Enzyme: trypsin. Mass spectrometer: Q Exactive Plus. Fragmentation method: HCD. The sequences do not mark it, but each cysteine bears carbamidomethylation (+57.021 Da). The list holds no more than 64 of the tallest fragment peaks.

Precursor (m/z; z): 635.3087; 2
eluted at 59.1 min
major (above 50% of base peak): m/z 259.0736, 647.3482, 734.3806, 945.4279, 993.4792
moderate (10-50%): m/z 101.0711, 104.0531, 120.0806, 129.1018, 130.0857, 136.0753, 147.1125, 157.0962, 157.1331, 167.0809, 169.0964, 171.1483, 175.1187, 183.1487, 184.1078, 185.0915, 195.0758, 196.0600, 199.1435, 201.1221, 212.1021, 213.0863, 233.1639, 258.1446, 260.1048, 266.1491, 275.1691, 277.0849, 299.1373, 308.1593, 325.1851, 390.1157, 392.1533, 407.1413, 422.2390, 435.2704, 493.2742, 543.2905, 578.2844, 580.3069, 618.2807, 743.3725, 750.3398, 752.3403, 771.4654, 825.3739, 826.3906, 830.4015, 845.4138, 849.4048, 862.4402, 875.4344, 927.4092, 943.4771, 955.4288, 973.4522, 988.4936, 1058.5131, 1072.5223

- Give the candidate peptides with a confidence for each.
  #1 NPIDSYSAFQK, 0.99

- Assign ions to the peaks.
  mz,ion
101.0711,imm Q
120.0806,imm F
129.1018,y1-H2O
130.0857,y1-NH3
136.0753,imm Y
147.1125,y1
184.1078,a2
195.0758,b2-NH3
212.1021,b2
258.1446,y2-NH3
275.1691,y2
308.1593,b3-NH3
325.1851,b3
422.2390,y3
493.2742,y4
578.2844,y10(2+)
580.3069,y5
743.3725,y6
830.4015,y7
927.4092,y8-H2O
945.4279,y8
1058.5131,y9
Another precursor seems to contribute: EM[Oxidation]MQSPDFIR [z=2] - y1 175.1187, b2 277.0849, y3 435.2704, y5 647.3482, y6 734.3806, y7 862.4402, y8 993.4792